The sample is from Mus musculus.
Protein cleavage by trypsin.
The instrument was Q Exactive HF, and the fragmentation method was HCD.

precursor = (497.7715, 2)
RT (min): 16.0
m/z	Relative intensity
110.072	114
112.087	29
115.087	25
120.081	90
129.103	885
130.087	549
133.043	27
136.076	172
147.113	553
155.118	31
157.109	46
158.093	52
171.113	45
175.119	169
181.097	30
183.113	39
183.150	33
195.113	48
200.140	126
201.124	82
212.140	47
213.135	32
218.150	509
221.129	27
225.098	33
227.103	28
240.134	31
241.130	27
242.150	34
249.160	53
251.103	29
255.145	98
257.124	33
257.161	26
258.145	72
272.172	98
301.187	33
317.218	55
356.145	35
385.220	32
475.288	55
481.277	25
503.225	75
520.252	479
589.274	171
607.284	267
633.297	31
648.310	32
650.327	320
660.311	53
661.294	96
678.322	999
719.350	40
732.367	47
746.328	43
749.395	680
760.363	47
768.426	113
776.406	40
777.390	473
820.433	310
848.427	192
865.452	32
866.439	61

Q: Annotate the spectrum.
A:
- 112.09: imm(R-NH3)
- 120.08: imm(F)
- 129.10: y1-H2O
- 130.09: y1-NH3
- 147.11: y1
- 171.11: internal AV
- 200.14: y2-H2O
- 201.12: y2-NH3
- 218.15: y2
- 240.13: internal SAV-H2O
- 241.13: b2-NH3
- 242.15: internal AVA
- 258.15: internal SAV
- 317.22: y3
- 475.29: y5
- 503.23: b4-NH3
- 520.25: b4
- 589.27: b5-H2O
- 607.28: b5
- 650.33: a6
- 660.31: b6-H2O
- 661.29: b6-NH3
- 678.32: b6
- 749.40: a7
- 760.36: b7-NH3
- 777.39: b7
- 820.43: a8
- 848.43: b8

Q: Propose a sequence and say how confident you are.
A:
1) RTFDSAVAK	0.99

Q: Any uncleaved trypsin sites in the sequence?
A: Uncut after R1; total 1.

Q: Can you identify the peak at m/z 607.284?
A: The peak at m/z 607.284 is the ion b5, which here means the first 5 residues (RTFDS), charge 1+.